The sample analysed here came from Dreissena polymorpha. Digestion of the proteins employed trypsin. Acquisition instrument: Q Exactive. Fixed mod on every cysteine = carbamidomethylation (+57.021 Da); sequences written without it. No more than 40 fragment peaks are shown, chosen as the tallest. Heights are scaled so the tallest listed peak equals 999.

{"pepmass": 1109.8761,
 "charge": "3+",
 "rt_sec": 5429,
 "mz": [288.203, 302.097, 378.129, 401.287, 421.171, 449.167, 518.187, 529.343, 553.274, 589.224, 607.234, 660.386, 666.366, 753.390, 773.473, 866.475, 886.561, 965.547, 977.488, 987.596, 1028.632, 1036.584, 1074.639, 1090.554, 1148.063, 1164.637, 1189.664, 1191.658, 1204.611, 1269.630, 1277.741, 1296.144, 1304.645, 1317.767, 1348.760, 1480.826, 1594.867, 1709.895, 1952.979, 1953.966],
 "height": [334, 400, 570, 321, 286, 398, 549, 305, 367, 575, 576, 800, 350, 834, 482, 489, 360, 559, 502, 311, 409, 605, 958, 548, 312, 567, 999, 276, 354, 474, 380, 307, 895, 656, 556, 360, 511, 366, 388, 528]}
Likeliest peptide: SAFDDAIAELDNLNEDNYKDSTLIMQLLR
Assignment confidence: high
Other possibilities: nothing close
Chemical formula: C143H227N37O52S
Monoisotopic mass: 3326.5977 Da
Mass error: +2.6 ppm
Protein: 14-3-3 protein epsilon (DPMN_015443, A0A9D4S663)
Organism: Dreissena polymorpha
Neutral mass: 3326.606 Da
Order not shown by the fragments: S1-D4, D5-A6, A8-E9, N12-L13, N14-E15, L28-R29
Fragment matches:
mz,ion
1189.664,y10
1074.639,y9
1304.645,y22²⁺
660.386,y5
1317.767,y11
607.234,b6
589.224,b6-H2O
378.129,int(FDD)
518.187,b5-H2O
1090.554,y18²⁺
1953.966,y16 isotope
1594.867,y13
773.473,y6
302.097,int(DDA)
449.167,int(AFDD)
1952.979,y16
1709.895,y14
1480.826,y12
886.561,y7
1204.611,y20²⁺
288.203,y2
401.287,y3
1148.063,y19²⁺
987.596,y8
1296.144,y22-NH3²⁺
529.343,y4
421.171,b4